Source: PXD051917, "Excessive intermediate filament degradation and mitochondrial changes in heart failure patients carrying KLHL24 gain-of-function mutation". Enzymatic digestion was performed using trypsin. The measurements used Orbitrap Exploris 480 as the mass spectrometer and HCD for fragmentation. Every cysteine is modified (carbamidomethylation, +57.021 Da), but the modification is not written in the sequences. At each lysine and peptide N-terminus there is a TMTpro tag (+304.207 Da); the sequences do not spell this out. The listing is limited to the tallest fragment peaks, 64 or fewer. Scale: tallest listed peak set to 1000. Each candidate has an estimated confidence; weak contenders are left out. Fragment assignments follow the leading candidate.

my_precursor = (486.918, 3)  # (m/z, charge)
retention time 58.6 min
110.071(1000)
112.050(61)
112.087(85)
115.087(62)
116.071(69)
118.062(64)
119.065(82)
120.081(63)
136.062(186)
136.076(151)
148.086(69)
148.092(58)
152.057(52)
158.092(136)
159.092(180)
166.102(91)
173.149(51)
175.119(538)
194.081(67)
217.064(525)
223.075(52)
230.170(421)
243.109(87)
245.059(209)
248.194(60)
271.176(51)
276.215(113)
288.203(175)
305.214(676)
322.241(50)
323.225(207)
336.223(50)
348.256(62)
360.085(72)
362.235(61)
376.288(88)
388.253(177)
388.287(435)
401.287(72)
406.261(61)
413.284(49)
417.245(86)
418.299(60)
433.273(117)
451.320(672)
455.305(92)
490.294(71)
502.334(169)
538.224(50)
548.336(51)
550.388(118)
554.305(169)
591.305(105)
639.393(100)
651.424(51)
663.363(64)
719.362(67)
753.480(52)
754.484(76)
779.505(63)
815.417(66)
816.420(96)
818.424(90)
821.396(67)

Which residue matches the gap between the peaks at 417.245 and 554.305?
The observed gap, 137.060, agrees with the residue mass of histidine (H), 137.059.

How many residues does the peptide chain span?
Number of residues: 9.

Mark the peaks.
110.07 -> immonium H, 305.21 -> whole tag, 175.12 -> y(1), 159.09 -> immonium W, 288.20 -> y(2), 554.31 -> y(4), 158.09 -> y(1)-NH3, 591.31 -> b(3), 417.25 -> y(3), 112.09 -> immonium R-NH3, 719.36 -> b(4), 271.18 -> y(2)-NH3

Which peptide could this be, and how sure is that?
NGDQWHEIR (confidence 99%)
Probably co-isolated: GAGTDDHTLIR/3 at m/z 487.27, with 401.29 -> y(3), 433.27 -> b(2), 490.29 -> b(3), 502.33 -> y(4), 639.39 -> y(5), 821.40 -> b(6)